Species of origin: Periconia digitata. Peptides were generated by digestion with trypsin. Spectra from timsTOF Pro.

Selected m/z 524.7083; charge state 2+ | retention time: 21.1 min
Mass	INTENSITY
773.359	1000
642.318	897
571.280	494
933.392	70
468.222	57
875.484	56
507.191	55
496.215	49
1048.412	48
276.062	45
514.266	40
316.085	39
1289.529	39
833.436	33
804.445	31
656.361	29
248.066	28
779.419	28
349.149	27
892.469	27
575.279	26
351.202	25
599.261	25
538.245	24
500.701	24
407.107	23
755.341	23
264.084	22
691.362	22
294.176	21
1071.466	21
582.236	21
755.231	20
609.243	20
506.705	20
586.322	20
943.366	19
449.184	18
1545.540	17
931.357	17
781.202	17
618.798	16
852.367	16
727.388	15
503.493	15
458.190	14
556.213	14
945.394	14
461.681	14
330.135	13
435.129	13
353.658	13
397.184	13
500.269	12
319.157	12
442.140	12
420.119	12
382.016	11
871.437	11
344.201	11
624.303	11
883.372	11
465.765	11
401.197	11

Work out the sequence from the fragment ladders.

With a charge of 2+, the precursor at m/z 524.7083 amounts to 1047.402 Da as a neutral molecule.

y ions, from the C-terminus, starting at water plus a proton (19.018):
y2 294.176: +275.158 = possibly F + K (order not shown)
y3 351.202: +57.026 = G
y4 514.266: +163.064 = Y
y5 571.280: +57.014 = G
y6 642.318: +71.038 = A
y7 773.359: +131.041 = M
y8 933.392: +160.033 = C(+57.02)
From the last y ion up to MH+: 115.02 = D

b series, read from the N-terminus, starting from a proton (1.007):
b2 276.062: +275.055 = possibly C(+57.02) + D (order not shown)
b3 407.107: +131.045 = M
b? 755.231: +348.124 = an unassigned stretch
Between the last b ion and the whole peptide (MH+ - H2O): 275.17 = possibly F + K (order not shown)

Partial sequence: DC(cam)MAGYG<gap 275.158>.

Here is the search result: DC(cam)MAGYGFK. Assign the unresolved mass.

FK weighs 275.163, for the gap of 275.158.
Whole peptide: calculated 1047.415 Da, measured 1047.402.

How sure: 99%
Annotation: {"y2": 294.18, "y3": 351.20, "y4": 514.27, "y5": 571.28, "y6": 642.32, "y7": 773.36, "y8": 933.39, "b2": 276.06, "b3": 407.11, "b7": 755.23, "a2": 248.07, "parent": 1048.41, "int. AGYG": 349.15}